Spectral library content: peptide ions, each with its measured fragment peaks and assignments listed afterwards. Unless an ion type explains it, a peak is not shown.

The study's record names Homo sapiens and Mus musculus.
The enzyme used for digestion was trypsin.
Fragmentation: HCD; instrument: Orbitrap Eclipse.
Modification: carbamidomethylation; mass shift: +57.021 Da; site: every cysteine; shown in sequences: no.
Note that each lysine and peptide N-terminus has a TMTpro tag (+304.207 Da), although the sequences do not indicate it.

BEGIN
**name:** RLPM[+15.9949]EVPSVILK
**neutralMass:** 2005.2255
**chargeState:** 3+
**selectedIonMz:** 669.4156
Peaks
305.214=29.85% (whole tag)
451.320=100.00% (y1)
474.268=21.61% (b5++)
557.373=19.62% (b2-NH3)
564.404=55.74% (y2)
615.845=13.28% (b8++)
616.347=15.33% (b8++ M+1)
677.487=26.55% (y3)
883.530=30.57% (b5-CH4SO)
947.527=12.27% (b5)
960.640=21.02% (y6)
982.600=9.65% (b6-CH4SO)
1265.756=10.64% (b9-CH4SO)
1378.831=10.23% (b10-CH4SO)
END
Confidence: high

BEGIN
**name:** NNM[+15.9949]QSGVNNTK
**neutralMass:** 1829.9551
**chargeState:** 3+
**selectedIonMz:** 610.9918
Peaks
216.098=5.61% (internal QS)
229.093=5.77% (internal NN)
305.214=27.71% (whole tag)
419.257=32.62% (b1)
451.320=82.76% (y1)
505.305=8.86% (a2)
533.300=100.00% (b2)
534.357=8.67% (y2-H2O)
552.367=38.48% (y2)
616.337=17.52% (b3-CH4SO)
648.400=6.29% (y3-H2O)
649.385=11.51% (y3-NH3)
666.411=28.88% (y3)
680.336=37.16% (b3)
744.395=15.06% (b4-CH4SO)
763.426=19.30% (y4-NH3)
780.453=29.13% (y4)
808.394=11.75% (b4)
831.427=8.10% (b5-CH4SO)
888.449=18.74% (b6-CH4SO)
952.447=22.84% (b6)
1051.517=5.70% (b7)
END
Confidence: high

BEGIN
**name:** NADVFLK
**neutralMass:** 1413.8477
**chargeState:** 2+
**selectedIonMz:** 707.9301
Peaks
120.081=9.26% (imm(F))
219.149=6.44% (internal VF-CO)
247.144=7.34% (internal VF)
286.139=2.53% (internal ADV)
305.214=23.22% (whole tag)
391.262=7.28% (a1)
419.257=27.15% (b1)
451.320=49.44% (y1)
462.299=5.21% (a2)
490.295=11.99% (b2)
564.404=22.92% (y2)
588.294=2.83% (b3-NH3)
605.321=100.00% (b3)
676.394=11.29% (a4)
704.390=44.28% (b4)
711.472=25.26% (y3)
810.541=16.41% (y4)
823.463=14.38% (a5)
851.458=47.32% (b5)
925.567=6.09% (y5)
936.546=4.56% (a6)
964.542=15.49% (b6)
996.606=4.85% (y6)
END
Confidence: high